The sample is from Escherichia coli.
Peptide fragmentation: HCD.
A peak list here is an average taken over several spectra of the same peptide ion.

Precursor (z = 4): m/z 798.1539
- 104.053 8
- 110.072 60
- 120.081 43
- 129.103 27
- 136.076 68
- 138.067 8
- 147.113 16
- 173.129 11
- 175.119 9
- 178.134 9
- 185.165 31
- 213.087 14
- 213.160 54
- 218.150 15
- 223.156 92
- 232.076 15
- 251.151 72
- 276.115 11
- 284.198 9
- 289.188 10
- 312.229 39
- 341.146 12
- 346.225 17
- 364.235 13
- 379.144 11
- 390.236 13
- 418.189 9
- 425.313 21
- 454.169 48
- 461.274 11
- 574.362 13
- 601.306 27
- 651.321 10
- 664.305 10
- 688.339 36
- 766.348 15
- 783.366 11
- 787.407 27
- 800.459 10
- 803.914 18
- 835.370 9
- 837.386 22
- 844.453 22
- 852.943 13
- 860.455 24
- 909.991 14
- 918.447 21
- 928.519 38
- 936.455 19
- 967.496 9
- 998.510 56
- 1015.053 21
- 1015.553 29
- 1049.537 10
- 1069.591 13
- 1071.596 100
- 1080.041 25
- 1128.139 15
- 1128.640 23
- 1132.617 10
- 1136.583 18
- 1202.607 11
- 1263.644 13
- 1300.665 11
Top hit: RVFNFIENPYRPVTFDYLMVSPQNSR
Confidence in the match: 90%
Modifications: none
Matched intensity: 23%
Backbone bonds with an ion: 7 of 25
Source protein: Polyphosphate kinase (ppk, P0A7B1)
Protein positions: 486-511
Protein's organism: Escherichia coli
Order not shown by the fragments: R1-D16, P22-S25
Matched peaks:
mz,ion
175.12,y1+
601.31,y5+
688.34,y6+
787.41,y7+
918.45,y8+
998.51,b16++
1080.04,b17++
1136.58,b18++
120.08,b2-NH3++
341.15,int. ENP
104.05,imm. M
136.08,imm. Y